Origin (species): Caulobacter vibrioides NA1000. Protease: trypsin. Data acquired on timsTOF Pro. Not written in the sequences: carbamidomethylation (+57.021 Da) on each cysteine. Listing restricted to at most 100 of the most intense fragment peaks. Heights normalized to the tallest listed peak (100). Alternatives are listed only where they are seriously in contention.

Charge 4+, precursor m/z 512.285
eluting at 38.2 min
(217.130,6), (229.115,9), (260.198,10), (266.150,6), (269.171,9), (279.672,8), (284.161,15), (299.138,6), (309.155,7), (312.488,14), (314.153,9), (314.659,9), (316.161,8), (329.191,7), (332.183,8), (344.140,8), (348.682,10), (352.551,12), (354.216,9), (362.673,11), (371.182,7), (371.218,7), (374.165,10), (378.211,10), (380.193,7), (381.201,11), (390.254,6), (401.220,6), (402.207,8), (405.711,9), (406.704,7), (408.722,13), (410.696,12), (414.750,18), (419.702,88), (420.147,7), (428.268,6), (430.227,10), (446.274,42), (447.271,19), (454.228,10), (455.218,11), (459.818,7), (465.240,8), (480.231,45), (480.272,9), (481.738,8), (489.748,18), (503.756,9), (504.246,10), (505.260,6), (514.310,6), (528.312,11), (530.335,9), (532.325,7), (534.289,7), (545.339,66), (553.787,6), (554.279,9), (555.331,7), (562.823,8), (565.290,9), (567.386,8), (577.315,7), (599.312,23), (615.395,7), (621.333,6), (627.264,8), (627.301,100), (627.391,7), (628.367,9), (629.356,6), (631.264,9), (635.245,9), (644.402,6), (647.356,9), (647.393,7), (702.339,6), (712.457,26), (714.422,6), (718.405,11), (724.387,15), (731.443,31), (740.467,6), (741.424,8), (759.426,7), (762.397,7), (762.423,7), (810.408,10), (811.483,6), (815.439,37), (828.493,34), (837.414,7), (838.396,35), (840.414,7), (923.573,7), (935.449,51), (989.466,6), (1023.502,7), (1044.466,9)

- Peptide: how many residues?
  Residues: 19.

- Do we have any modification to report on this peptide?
  No, nothing to report.

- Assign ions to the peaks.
  y4 446.27
y5 +V 545.34
y6 +V 644.40
y7 +S 731.44
y8 +P 828.49
y8 2+ 414.75
b4 480.23
b5 +F 627.30
b5 2+ 314.15
b7 +PN 838.40
b7 2+ 419.70
b8 +P 935.45
b8 3+ 312.49
b15 3+ 534.29
y3-H2O 329.19
y4-H2O 428.27
y5-NH3 528.31
y6-NH3 627.39
y7-NH3 714.42
y9-H2O 923.57
b7-H2O 2+ 410.70
b9-NH3 989.47
a3 381.20
int PSV-H2O 266.15
int PSV 284.16
int PNP 309.16
int PNPA 380.19

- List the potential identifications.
  RDHAFPNPAVLPSVVVTAR
Reliability: 0.99

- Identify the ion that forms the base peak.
  The identity of the m/z 627.301 peak is b5: the first 5 residues (RDHAF), charge 1+.